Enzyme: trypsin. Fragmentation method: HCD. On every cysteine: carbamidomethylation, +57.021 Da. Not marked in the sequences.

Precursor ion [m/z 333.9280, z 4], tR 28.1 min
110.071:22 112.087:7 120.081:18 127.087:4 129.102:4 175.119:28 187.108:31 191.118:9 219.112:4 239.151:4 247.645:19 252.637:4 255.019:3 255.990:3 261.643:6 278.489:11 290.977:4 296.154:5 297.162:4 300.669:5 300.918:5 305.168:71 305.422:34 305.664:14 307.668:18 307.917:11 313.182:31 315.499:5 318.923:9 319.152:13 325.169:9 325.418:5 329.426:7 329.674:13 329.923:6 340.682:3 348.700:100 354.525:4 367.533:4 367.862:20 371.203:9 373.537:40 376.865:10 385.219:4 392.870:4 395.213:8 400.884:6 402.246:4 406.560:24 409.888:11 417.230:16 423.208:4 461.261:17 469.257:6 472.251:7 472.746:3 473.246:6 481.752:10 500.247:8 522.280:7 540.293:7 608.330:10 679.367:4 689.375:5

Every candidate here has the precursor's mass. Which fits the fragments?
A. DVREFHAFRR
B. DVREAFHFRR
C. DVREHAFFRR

DVREHAFFRR, listed as C.

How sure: 0.99
Assignments: 175.12 -> y1, 313.18 -> y4^2, 348.70 -> y5^2, 417.23 -> y6^2, 278.49 -> y6^3, 481.75 -> y7^2, 373.54 -> y8^3, 406.56 -> y9^3, 371.20 -> b3, 500.25 -> b4, 319.15 -> b5^2, 461.26 -> y3-17, 608.33 -> y4-17, 679.37 -> y5-17, 472.75 -> y7-18^2, 187.11 -> a2, 472.25 -> a4, 329.43 -> precursor-18^4, 329.67 -> precursor-17^4, 191.12 -> internal-AF-28, 219.11 -> internal-AF, 385.22 -> internal-VRE, 423.21 -> internal-REH, 522.28 -> internal-VREH, 110.07 -> Imm-H, 112.09 -> Imm-R-17, 120.08 -> Imm-F, 329.92 -> precursor-17^4 isotope